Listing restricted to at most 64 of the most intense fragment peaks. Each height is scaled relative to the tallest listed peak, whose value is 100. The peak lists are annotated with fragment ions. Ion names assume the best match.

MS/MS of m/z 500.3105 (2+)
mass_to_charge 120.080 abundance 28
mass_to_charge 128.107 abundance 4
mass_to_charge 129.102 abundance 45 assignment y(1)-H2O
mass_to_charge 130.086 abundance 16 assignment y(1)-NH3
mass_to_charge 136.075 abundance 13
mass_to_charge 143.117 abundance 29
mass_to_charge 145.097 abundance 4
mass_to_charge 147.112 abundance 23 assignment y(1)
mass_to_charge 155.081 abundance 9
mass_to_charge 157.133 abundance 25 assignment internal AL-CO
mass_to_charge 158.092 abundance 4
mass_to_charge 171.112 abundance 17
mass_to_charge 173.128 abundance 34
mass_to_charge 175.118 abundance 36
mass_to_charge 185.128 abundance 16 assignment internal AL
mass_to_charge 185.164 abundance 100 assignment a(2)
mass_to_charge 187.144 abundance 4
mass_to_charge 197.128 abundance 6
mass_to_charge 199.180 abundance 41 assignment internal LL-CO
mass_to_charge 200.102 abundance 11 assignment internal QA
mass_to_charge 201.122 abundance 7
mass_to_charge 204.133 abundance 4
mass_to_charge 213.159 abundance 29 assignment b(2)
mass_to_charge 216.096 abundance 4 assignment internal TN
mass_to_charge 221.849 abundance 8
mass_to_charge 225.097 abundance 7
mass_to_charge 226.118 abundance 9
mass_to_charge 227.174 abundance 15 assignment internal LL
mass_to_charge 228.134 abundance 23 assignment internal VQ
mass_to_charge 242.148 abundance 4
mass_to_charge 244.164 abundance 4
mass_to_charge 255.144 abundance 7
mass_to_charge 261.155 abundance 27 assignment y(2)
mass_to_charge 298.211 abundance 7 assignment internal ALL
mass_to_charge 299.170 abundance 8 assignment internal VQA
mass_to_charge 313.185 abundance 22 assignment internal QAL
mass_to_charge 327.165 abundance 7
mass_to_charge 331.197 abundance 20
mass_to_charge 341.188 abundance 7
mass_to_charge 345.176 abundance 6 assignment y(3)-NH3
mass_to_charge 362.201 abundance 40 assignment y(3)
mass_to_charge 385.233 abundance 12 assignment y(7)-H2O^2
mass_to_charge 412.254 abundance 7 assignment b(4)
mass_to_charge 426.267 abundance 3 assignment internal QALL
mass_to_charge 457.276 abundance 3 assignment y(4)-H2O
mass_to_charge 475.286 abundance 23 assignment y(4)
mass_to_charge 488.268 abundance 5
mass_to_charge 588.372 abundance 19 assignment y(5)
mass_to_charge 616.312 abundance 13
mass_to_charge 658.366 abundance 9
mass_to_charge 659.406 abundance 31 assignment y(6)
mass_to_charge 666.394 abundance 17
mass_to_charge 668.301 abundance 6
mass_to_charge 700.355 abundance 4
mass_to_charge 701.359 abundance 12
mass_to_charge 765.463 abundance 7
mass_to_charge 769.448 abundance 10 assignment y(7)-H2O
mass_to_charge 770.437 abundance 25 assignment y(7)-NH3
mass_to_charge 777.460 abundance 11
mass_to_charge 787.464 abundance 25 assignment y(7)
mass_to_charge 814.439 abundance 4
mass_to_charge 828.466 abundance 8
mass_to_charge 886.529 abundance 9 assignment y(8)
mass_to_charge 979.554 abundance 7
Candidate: IVQALLTNK
Confidence in the match: 99%
PTMs: none
Mass error: -6.0 ppm
Bond coverage: 8 of 8
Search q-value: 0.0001
Protein: NFX1-type zinc finger-containing protein 1 (Znfx1, Q8R151)
Position in protein: 625-633

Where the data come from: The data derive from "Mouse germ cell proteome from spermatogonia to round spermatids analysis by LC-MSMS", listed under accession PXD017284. The sample was prepared from Mus musculus. Sample details: material: male germ cells; fraction: fraction 5. The enzyme used for digestion was trypsin. Note that the data were acquired on Q Exactive HF with HCD fragmentation.